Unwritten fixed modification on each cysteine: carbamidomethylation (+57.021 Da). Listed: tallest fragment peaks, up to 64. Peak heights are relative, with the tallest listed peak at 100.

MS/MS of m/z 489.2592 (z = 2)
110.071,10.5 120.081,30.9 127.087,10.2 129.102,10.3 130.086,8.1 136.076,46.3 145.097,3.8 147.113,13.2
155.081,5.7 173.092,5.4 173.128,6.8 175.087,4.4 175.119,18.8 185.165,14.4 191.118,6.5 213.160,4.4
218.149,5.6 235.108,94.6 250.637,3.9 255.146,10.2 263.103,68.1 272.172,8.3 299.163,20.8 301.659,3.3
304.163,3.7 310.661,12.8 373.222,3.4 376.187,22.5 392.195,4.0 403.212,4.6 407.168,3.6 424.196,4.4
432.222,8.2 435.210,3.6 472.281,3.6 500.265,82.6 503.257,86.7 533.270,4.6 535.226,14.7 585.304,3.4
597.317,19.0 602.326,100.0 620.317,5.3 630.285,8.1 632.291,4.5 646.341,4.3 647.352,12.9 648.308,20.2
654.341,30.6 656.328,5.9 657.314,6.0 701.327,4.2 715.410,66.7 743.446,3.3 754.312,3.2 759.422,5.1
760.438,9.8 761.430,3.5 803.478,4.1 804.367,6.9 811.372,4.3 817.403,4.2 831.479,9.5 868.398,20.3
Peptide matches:
#1 DFLVAQER - 90%
Mods: none
Formula: C43H68N12O14
Calculated monoisotopic mass: 976.4978 Da
Mass error: +6.2 ppm
Observed mass: 976.504 Da
Matched peaks: 175.12 = y1 +R, 304.16 = y2 +E, 432.22 = y3 +Q, 503.26 = y4 +A, 602.33 = y5 +V, 715.41 = y6 +L, 263.10 = b2 +DF, 376.19 = b3 +L, 585.30 = y5-NH3, 235.11 = a2, 185.17 = internal LV-CO, 213.16 = internal LV, 120.08 = Imm-F
Likely interfering peptide: DGPHQLYGPPMPR, 3+, precursor 488.91. Ions: 272.17 = y2, 403.21 = y3, 407.17 = b4, 500.27 = y4, 535.23 = b5, 597.32 = y5, 648.31 = b6, 654.34 = y6, 811.37 = b7, 817.40 = y7, 868.40 = b8

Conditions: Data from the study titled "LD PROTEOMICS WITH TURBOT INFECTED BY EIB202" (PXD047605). Taxonomy: Scophthalmus maximus. Conditions of this sample: material: liver lipid droplets; time: 48 hours post-injection; treatment: PBS injection (control). The digesting enzyme was trypsin. Instrument: Q Exactive HF; fragmentation: HCD.